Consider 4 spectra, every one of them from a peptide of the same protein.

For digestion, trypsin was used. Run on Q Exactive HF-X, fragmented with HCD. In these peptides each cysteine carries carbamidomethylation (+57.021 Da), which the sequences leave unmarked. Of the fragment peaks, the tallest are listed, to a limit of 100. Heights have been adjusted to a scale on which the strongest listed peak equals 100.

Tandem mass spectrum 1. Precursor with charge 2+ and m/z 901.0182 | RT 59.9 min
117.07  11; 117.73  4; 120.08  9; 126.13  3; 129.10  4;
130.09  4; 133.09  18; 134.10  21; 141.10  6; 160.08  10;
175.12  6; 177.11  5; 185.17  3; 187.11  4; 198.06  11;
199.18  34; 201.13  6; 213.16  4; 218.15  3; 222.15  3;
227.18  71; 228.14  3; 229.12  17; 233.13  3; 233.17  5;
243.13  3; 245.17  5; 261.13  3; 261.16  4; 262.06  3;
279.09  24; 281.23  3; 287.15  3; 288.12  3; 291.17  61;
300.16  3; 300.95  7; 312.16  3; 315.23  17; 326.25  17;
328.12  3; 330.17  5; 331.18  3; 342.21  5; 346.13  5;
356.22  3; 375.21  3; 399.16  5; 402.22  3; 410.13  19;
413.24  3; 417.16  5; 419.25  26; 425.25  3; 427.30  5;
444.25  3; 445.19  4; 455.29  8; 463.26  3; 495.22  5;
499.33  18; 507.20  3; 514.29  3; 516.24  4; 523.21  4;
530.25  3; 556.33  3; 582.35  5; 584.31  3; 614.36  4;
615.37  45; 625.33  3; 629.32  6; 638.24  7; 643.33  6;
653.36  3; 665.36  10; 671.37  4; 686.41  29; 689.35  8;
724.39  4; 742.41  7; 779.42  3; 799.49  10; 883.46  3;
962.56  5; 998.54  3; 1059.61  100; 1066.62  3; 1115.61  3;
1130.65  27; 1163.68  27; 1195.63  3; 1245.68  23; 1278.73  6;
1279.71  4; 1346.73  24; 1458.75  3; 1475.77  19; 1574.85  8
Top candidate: LLVETDAPYLAPVPFR
Reliability: 0.90
Lower-ranked matches: none found
Labelled peaks: 175.12 = y(1) +R, 419.25 = y(3) +PF, 615.37 = y(5) +PV, 686.41 = y(6) +A, 799.49 = y(7) +L, 962.56 = y(8) +Y, 1059.61 = y(9) +P, 1130.65 = y(10) +A, 1245.68 = y(11) +D, 1346.73 = y(12) +T, 1475.77 = y(13) +E, 1574.85 = y(14) +V, 227.18 = b(2) +LL, 326.25 = b(3) +V, 455.29 = b(4) +E, 671.37 = b(6) +TD, 742.41 = b(7) +A, 1115.61 = b(10) +PYL, 402.22 = y(3)-NH3, 665.36 = y(12)-NH3++, 1458.75 = y(13)-NH3, 779.42 = y(14)-NH3++, 653.36 = b(6)-H2O, 724.39 = b(7)-H2O, 199.18 = a(2), 185.17 = internal LV-CO, 201.13 = internal VE-CO, 213.16 = internal LV, 229.12 = internal VE, 233.13 = internal PY-CO, 261.13 = internal PY, 288.12 = internal TDA, 312.16 = internal VET-H2O, 328.12 = internal ETD-H2O, 330.17 = internal VET, 342.21 = internal LVE, 346.13 = internal ETD, 417.16 = internal ETDA, 120.08 = F immonium
Apparently also in the isolation window: M(ox)MMIDPPEILDPAIAK [z=2] - 218.15 = y(2), 279.09 = b(2), 410.13 = b(3), 499.33 = y(5), 523.21 = b(4), 614.36 = y(6), 638.24 = b(5), 1066.62 = y(10), 1163.68 = y(11)

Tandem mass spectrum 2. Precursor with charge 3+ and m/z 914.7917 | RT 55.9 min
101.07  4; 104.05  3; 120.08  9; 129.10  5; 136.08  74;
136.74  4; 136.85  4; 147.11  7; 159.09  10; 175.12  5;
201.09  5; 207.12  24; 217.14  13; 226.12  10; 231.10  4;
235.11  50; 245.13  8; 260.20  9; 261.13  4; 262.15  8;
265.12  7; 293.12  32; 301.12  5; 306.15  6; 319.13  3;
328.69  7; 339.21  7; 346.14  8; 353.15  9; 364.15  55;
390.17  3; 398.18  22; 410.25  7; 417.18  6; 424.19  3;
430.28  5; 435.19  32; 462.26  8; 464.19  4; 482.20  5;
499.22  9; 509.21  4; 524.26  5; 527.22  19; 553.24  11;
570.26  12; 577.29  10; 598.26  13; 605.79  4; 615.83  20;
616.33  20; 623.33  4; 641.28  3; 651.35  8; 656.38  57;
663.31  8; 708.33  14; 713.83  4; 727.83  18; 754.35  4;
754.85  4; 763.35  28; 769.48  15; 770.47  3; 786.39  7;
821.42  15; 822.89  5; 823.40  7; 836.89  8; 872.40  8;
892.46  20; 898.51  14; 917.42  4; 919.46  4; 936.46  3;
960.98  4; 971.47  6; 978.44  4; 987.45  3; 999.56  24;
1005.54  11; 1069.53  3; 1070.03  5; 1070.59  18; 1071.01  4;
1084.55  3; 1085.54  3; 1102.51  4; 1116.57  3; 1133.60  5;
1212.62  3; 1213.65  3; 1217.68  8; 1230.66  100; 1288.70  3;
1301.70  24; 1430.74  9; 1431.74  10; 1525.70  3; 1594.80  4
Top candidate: MLFDTHTHLNDEAFATEIPEAIAR
Reliability: 0.99
Lower-ranked matches: none found
Labelled peaks: 175.12 = y(1) +R, 430.28 = y(4) +AIA, 656.38 = y(6) +PE, 328.69 = y(6)++, 898.51 = y(8) +EI, 999.56 = y(9) +T, 1070.59 = y(10) +A, 1288.70 = y(12) +AF, 245.13 = b(2) +ML, 605.79 = b(10)++, 663.31 = b(11)++ +D, 727.83 = b(12)++ +E, 1525.70 = b(13) +A, 763.35 = b(13)++, 836.89 = b(14)++ +F, 872.40 = b(15)++ +A, 987.45 = b(17)++ +TE, 754.35 = b(13)-H2O++, 978.44 = b(17)-H2O++, 217.14 = a(2), 346.14 = internal FDT-H2O, 364.15 = internal FDT, 104.05 = M immonium, 120.08 = F immonium, 754.85 = b(13)-H2O++ isotope

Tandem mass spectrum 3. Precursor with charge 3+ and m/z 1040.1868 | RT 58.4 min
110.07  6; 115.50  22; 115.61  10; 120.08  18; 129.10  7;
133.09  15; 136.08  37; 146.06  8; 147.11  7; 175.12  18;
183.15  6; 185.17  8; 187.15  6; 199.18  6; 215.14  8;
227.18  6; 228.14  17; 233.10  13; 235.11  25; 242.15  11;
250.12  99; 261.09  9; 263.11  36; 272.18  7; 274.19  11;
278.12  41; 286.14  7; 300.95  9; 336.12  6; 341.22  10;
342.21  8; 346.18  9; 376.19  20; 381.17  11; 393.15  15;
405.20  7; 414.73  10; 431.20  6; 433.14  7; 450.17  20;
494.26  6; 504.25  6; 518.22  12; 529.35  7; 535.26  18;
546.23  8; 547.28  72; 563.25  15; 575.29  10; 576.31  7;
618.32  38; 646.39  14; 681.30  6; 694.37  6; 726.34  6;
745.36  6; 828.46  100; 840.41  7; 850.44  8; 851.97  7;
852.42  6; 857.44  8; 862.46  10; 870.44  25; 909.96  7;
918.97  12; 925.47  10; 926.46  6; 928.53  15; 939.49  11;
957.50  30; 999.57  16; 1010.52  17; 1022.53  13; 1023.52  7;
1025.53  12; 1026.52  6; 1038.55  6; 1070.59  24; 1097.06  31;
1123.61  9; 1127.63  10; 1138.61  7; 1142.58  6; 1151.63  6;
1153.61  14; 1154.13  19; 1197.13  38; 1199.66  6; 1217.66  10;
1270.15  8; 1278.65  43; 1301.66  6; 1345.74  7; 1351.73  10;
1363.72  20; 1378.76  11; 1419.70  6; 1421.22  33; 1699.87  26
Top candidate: NYDGLYSIIGWHPTEAYLYTDKIEEK
Reliability: 0.99
Lower-ranked matches: none found
Labelled peaks: 147.11 = y(1) +K, 405.20 = y(3) +EE, 646.39 = y(5) +KI, 862.46 = y(7) +TD, 1025.53 = y(8) +Y, 1138.61 = y(9) +L, 1699.87 = y(14), 850.44 = y(14)++, 918.97 = y(15)++ +H, 1097.06 = y(18)++ +IGW, 1153.61 = y(19)++ +I, 1197.13 = y(20)++ +S, 1278.65 = y(21)++ +Y, 1363.72 = y(23)++ +GL, 1421.22 = y(24)++ +D, 278.12 = b(2) +NY, 393.15 = b(3) +D, 450.17 = b(4) +G, 563.25 = b(5) +L, 1419.70 = b(12), 129.10 = y(1)-H2O, 504.25 = y(8)-H2O++, 909.96 = y(15)-H2O++, 1270.15 = y(21)-NH3++, 261.09 = b(2)-NH3, 433.14 = b(4)-NH3, 546.23 = b(5)-NH3, 250.12 = a(2), 535.26 = a(5), 286.14 = internal DGL, 336.12 = internal YDG, 381.17 = internal GWH, 494.26 = internal IGWH, 110.07 = H immonium, 136.08 = Y immonium
Apparently also in the isolation window: TIAENTVDLLGINYYQPR [z=2] - 175.12 = y(1), 215.14 = b(2), 272.18 = y(2), 840.41 = y(6), 957.50 = b(9), 1010.52 = y(8), 1070.59 = b(10)

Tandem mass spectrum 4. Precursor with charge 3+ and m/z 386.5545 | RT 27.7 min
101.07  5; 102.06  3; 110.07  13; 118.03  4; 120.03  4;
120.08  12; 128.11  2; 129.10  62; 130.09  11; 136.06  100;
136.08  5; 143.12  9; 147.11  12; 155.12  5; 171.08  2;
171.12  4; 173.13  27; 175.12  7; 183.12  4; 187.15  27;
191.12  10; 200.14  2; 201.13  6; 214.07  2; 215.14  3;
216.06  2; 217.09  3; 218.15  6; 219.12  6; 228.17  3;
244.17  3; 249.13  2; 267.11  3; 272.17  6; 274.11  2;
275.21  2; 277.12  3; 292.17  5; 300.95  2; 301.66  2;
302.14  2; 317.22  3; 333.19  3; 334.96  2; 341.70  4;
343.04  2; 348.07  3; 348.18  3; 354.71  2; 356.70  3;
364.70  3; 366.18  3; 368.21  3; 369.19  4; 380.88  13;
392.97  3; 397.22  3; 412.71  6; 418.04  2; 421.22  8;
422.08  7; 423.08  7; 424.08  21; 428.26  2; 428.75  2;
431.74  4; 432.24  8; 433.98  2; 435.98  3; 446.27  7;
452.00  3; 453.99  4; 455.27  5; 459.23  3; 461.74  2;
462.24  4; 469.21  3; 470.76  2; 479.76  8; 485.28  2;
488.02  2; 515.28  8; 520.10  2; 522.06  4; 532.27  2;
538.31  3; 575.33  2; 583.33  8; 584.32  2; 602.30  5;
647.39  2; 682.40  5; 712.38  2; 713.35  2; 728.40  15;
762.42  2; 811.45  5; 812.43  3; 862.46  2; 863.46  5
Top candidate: KAFEVHEVAK
Reliability: 0.99
Lower-ranked matches: none found
Labelled peaks: 147.11 = y(1) +K, 218.15 = y(2) +A, 317.22 = y(3) +V, 446.27 = y(4) +E, 583.33 = y(5) +H, 292.17 = y(5)++, 682.40 = y(6) +V, 341.70 = y(6)++, 811.45 = y(7) +E, 479.76 = y(8)++ +F, 515.28 = y(9)++ +A, 200.14 = b(2) +KA, 575.33 = b(5) +FEV, 356.70 = b(6)++ +H, 421.22 = b(7)++ +E, 470.76 = b(8)++ +V, 129.10 = y(1)-H2O, 130.09 = y(1)-NH3, 201.13 = y(2)-NH3, 428.26 = y(4)-H2O, 333.19 = y(6)-NH3++, 397.22 = y(7)-H2O++, 183.12 = b(2)-NH3, 459.23 = b(4)-NH3, 348.18 = b(6)-NH3++, 412.71 = b(7)-NH3++, 461.74 = b(8)-H2O++, 462.24 = b(8)-NH3++, 380.88 = prec-NH3+++, 366.18 = internal EVH, 102.06 = E immonium, 110.07 = H immonium, 120.08 = F immonium

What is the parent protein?
TatD family hydrolase (RAK27_11520, A0AAW9K7R4, Carnobacterium maltaromaticum).

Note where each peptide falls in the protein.
MLFDTHTHLNDEAFATEIPEAIAR (1-24), NYDGLYSIIGWHPTEAYLYTDKIEEK (52-77), KAFEVHEVAK (182-191), LLVETDAPYLAPVPFR (198-213).

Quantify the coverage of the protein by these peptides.
In residues: 76 of 255, or 30%.